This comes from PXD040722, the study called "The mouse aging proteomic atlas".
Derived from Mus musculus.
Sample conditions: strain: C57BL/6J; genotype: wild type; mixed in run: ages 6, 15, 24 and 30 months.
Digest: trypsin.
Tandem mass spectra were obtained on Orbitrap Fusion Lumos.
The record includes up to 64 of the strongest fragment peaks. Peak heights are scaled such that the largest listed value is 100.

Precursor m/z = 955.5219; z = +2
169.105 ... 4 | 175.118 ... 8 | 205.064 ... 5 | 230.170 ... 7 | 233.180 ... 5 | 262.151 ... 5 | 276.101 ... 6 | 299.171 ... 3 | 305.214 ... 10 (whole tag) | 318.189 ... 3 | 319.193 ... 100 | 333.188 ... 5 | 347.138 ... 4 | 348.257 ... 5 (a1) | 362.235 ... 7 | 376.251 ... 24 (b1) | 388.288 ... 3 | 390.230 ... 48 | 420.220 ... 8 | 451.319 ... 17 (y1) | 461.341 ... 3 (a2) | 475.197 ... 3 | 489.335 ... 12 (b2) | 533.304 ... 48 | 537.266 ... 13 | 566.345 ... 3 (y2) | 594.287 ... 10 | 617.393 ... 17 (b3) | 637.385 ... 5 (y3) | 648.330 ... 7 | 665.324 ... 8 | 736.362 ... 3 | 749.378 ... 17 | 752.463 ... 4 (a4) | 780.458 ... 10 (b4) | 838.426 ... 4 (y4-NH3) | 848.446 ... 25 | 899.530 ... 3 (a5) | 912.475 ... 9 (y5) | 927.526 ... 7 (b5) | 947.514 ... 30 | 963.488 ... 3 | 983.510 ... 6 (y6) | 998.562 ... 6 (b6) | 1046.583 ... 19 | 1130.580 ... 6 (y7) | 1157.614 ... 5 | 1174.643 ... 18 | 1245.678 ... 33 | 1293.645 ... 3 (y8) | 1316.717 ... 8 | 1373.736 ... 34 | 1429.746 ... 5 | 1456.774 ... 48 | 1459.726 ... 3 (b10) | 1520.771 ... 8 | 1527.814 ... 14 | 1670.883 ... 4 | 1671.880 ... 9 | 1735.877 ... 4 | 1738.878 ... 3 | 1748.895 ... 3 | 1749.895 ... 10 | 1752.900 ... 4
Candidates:
#1 [TMTpro]-ALQYFAGW[Dioxidation]ADK[TMTpro] (prob. 0.90)
Modifications: a TMTpro tag on the N-terminus, dioxidation on W8 and a TMTpro tag on K11 | Formula: C77[13C]14H134N16[15N]4O24 | Intensity explained: 20% | Backbone bonds with an ion: 9 of 10 | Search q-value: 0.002 | Measured neutral mass: 1909.029 Da